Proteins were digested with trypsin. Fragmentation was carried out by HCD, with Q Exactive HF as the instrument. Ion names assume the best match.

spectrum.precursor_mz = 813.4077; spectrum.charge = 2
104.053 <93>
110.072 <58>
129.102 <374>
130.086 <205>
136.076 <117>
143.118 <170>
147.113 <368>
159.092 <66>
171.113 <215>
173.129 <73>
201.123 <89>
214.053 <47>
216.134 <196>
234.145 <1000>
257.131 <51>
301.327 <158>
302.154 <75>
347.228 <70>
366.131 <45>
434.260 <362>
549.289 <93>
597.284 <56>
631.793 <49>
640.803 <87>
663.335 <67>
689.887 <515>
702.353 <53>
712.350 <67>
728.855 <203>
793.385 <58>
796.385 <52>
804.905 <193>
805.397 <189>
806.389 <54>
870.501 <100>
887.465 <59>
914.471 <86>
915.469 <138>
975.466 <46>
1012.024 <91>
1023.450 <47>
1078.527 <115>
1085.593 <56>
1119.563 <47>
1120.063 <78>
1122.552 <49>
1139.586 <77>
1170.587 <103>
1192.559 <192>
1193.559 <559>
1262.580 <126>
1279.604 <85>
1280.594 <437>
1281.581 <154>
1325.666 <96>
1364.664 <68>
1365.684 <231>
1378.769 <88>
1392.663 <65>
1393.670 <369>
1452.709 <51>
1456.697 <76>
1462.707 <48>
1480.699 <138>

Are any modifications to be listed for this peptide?
Modifications to report: none.

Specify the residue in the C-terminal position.
The residue is lysine (K).

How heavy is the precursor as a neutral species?
In daltons, 1624.801, from (m/z − 1.00728) × 2.

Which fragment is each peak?
147.113 y1 +K
234.145 y2 +S
347.228 y3 +I
434.260 y4 +S
549.289 y5 +D
712.350 y6 +Y
171.113 b2 +AV
302.154 b3 +M
914.471 b8
1192.559 b10 +YD
1392.663 b12 +SI
129.102 y1-H2O
130.086 y1-NH3
216.134 y2-H2O
143.118 a2
173.129 internal SI-CO
201.123 internal SI
366.131 internal YDS
104.053 Imm-M
136.076 Imm-Y
159.092 Imm-W

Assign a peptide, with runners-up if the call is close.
{"AVMWGRNVYDSISK": 0.99}

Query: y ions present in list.
y1, y2, y3, y4, y5 and y6.

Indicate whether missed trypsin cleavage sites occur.
1 altogether: after R6.

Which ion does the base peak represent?
Identity of m/z 234.145: y2 - the last 2 residues (SK), charge 1+.